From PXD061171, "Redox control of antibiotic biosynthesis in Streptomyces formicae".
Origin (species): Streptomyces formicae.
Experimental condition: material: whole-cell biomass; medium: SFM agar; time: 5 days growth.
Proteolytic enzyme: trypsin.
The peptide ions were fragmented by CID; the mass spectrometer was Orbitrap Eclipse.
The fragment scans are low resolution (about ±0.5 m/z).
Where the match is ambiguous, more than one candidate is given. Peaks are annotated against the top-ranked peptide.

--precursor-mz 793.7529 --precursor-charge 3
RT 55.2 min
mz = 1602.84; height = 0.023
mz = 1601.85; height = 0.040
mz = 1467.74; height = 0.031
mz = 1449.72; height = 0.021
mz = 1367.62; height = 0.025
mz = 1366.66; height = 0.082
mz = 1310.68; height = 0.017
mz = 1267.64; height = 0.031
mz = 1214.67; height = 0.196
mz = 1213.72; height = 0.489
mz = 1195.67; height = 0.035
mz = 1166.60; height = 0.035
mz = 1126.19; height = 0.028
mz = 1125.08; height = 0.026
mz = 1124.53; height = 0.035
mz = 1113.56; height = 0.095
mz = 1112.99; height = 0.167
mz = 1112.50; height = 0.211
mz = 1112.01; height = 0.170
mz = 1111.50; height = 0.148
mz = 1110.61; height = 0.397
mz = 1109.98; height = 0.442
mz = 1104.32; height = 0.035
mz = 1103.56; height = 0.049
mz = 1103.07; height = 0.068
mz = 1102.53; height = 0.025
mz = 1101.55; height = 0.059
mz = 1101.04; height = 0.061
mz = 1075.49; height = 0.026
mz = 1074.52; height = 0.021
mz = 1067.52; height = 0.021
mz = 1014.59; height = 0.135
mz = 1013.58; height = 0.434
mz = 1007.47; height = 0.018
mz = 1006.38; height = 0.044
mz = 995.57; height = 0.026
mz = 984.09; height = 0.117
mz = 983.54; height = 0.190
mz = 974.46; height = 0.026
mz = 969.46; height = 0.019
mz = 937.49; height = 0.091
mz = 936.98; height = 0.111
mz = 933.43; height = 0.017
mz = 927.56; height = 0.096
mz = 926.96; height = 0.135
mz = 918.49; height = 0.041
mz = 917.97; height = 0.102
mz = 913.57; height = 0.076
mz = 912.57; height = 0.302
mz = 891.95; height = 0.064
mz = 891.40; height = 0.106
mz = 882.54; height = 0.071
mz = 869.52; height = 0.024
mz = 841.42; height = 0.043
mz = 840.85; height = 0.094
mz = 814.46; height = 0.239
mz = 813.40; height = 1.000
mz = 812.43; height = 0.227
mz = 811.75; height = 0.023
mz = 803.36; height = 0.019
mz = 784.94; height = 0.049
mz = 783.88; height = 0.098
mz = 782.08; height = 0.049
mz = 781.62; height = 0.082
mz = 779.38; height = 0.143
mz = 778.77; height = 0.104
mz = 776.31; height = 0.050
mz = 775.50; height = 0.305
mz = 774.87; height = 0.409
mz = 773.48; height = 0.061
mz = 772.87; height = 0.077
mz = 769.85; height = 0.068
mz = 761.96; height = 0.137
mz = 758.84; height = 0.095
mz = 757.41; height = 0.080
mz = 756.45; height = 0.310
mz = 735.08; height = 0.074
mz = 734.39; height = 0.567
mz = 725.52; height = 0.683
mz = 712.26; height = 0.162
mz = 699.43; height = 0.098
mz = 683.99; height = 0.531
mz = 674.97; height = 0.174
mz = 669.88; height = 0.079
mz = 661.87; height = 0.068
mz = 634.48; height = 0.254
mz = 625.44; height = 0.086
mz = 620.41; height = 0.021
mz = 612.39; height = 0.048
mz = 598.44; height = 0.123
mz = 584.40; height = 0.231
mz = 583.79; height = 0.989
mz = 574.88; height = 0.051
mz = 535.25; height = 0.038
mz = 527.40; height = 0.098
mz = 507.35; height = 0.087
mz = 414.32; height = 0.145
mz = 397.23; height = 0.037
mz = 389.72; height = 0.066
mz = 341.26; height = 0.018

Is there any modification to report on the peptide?
Yes, it carries a TMTpro tag on the N-terminus.

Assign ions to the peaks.
389.72: b4++
397.23: y4-NH3
414.32: y4
507.35: b2 or y11++
527.40: y5
583.79: b8++
598.44: y6
625.44: b9-H2O++ or y19+++
634.48: b9++
674.97: b10-H2O++
683.99: b10++
699.43: y7
725.52: b11-H2O++
734.39: b11++
756.45: y8
757.41: y8 isotope
774.87: b12-H2O++
783.88: b12++
812.43: b13++
813.40: y9
814.46: y9 isotope
840.85: b14++
882.54: b15-H2O++
891.40: b15++
912.57: y10
913.57: y10 isotope
917.97: b16-H2O++
926.96: b16++
936.98: y19++
983.54: b17++
995.57: y11-H2O
1013.58: y11
1014.59: y11 isotope
1067.52: b19++
1103.07: b20++
1166.60: b8
1195.67: y13-H2O
1213.72: y13
1214.67: y13 isotope
1267.64: b9
1366.66: b10
1367.62: b10 isotope
1449.72: b11-H2O
1467.74: b11
1601.85: y17
1602.84: y17 isotope

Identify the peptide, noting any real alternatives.
[TMTpro]-SDRDTATDTVTVGGTALPAAR (0.99)

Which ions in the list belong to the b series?
b4, b8, b9, b10, b11, b12, b13, b14, b15, b16, b17, b19 and b20.

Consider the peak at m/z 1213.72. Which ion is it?
The m/z 1213.72 peak is y13, meaning the last 13 residues (TVTVGGTALPAAR), charge 1+.

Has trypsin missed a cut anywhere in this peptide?
1 (after R3).